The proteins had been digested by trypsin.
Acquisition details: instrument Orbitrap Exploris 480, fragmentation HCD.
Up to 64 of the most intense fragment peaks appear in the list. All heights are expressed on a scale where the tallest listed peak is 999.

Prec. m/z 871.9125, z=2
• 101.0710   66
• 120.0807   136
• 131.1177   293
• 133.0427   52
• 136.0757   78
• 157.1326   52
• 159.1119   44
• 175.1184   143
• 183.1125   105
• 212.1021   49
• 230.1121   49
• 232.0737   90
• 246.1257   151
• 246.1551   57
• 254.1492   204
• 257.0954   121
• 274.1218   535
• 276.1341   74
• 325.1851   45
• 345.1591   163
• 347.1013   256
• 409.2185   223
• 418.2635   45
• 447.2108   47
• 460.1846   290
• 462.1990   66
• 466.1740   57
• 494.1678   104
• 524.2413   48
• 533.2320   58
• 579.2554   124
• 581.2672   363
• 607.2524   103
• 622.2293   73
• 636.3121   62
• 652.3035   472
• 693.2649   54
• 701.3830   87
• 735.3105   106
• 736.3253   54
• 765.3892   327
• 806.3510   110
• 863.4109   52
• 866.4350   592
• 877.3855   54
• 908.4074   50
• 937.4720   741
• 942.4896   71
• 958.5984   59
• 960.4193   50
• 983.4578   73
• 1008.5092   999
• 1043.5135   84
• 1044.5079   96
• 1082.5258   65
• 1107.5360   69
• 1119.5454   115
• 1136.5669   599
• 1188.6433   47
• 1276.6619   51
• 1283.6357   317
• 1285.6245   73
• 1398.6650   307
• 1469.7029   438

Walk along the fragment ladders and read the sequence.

The precursor at m/z 871.9125 with charge 2+ has a neutral mass of 1741.810 Da.

y series, C-terminal end first, starting from the mass of water plus a proton (19.018):
y1 175.1184: +156.1006 = R
y2 246.1551: +71.0367 = A
y3 409.2185: +163.0634 = Y
y4 524.2413: +115.0228 = D
y5 581.2672: +57.0259 = G
y6 652.3035: +71.0363 = A
y7 765.3892: +113.0857 = L/I
y8 866.4350: +101.0458 = T
y9 937.4720: +71.0370 = A
y10 1008.5092: +71.0372 = A
y11 1136.5669: +128.0577 = Q
y12 1283.6357: +147.0688 = F
y13 1398.6650: +115.0293 = D
y14 1469.7029: +71.0379 = A
Going from the last y ion to the whole peptide (MH+): 273.11 = tentatively C(+57.02) + L/I, or S + W, order unknown

Here is the b series, read from the N-terminus and starting from a proton (1.007):
b2 274.1218: +273.1145 = tentatively C(+57.02) + L/I, or S + W, order unknown
b3 345.1591: +71.0373 = A
b4 460.1846: +115.0255 = D
b5 607.2524: +147.0678 = F
b6 735.3105: +128.0581 = Q
b7 806.3510: +71.0405 = A
b8 877.3855: +71.0345 = A

Combined: {273.1145}ADFQAATLAGDYAR. These steps give only the mass of each gap. I and L are not distinguished.

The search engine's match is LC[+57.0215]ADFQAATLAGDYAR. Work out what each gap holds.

273.1145: LC[+57.0215], 273.115 by calculation
The whole peptide comes to 1741.809 Da, against 1741.810 measured.

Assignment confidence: 0.99
Interpreted peaks:
immonium Q 101.07
immonium F 120.08
immonium C(cam) 133.04
immonium Y 136.08
y1 175.12
internal C[+57.0215]A 232.07
a2 246.13
y2 246.16
b2 274.12
internal FQ 276.13
b3 345.16
internal C[+57.0215]AD 347.10
y3 409.22
b4 460.18
internal ADFQ 462.20
internal C[+57.0215]ADF 494.17
y4 524.24
a5 579.26
y5 581.27
b5 607.25
y6 652.30
b6 735.31
y7 765.39
b7 806.35
y8 866.44
b8 877.39
y9 937.47
b9-H2O 960.42
y10 1008.51
y11-NH3 1119.55
y11 1136.57
y12 1283.64
y13 1398.67
y14 1469.70